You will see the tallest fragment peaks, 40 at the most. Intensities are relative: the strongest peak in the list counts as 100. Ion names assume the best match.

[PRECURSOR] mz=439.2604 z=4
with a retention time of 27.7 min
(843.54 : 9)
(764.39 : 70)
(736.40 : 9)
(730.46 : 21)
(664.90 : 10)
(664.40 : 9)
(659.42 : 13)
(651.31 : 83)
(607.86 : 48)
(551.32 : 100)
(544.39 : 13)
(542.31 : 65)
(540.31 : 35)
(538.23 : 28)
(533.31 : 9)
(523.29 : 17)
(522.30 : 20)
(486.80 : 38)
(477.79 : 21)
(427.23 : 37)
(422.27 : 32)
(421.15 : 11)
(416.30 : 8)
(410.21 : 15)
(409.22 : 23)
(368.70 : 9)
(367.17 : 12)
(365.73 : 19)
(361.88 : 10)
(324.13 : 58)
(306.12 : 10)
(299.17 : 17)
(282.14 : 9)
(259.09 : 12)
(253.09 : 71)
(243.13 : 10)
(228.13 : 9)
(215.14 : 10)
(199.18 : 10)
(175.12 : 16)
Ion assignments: y1 +R (175.12), y3 +LK (416.30), y4 +K (544.39), y5 +D (659.42), y6 +A (730.46), y6^2 (365.73), y7 +L (843.54), y7^2 (422.27), y8^2 +E (486.80), y9^2 +E (551.32), y10^2 +L (607.86), y11^2 +I (664.40), b3 +QAV (299.17), b4 +Q (427.23), b5 +I (540.31), y8-18^2 (477.79), y9-18^2 (542.31), b3-17 (282.14), b4-18 (409.22), b5-18 (522.30), int(LE-28) (215.14), int(VQ) (228.13), int(LE) (243.13), int(EE) (259.09), y11^2 iso1 (664.90)
Best hit: QAVQILEELADKLKR
Posterior probability: 0.99
PTMs: none
Formula: C77H136N22O24
Precursor error: +1.5 ppm
Share of listed intensity explained: 59%
Bond coverage: 11 of 14
Protein match: Endophilin-A2 (Sh3gl1, Q62419)
Residues: 228-242
Taxon: Mus musculus

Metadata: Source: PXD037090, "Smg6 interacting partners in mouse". Taxon: Mus musculus. Sample conditions: material: chromatoid body from testis; genotype: Smg6 germ-cell conditional knockout (Ngn3-Cre); extract: DDX4 immunoprecipitation (chromatoid body isolation). Protease: trypsin. Data were collected with HCD fragmentation on LTQ Orbitrap Elite.